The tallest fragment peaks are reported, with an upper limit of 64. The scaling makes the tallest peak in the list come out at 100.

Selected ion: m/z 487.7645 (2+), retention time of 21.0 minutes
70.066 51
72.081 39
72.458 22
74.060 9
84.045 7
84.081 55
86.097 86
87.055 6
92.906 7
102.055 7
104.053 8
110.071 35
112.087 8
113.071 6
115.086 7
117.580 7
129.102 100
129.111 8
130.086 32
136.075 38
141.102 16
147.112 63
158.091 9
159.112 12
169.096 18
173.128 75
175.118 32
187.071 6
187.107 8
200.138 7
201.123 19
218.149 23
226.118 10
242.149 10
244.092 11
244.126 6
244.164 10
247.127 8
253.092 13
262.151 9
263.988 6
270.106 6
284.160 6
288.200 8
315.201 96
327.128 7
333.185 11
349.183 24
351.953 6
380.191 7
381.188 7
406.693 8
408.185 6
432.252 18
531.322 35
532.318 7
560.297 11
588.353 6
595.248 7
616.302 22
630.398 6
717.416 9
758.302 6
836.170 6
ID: EGASVVVTGR
Confidence in the match: probable
Molecular formula: C40H71N13O15
Calculated mass: 973.5193 Da
Intensity explained: 16%
Neutral mass: 973.514 Da
Residues the ladder does not order: E1-G2, T8-G9
Ions assigned:
imm(V)	72.081
imm(T)	74.060
imm(E-H2O)	84.045
a1	102.055
imm(R-NH3)	112.087
y1-NH3	158.091
y1	175.118
b2	187.071
b4-H2O	327.128
y3	333.185
y4	432.252
y5	531.322
y6	630.398
y7	717.416

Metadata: Sample origin: Nitrospira moscoviensis. Conditions of this sample: run type: fraction series; strain: M-1; genome: NZ_CP011801.1; material: cells; medium: NOB mineral salts medium with nitrite; setting: membrane bioreactor, steady state; extract: soluble protein fraction, high pH reversed-phase fractionated; fraction: high pH fraction 2. Proteins were cut into peptides with trypsin. These spectra were measured on Q Exactive.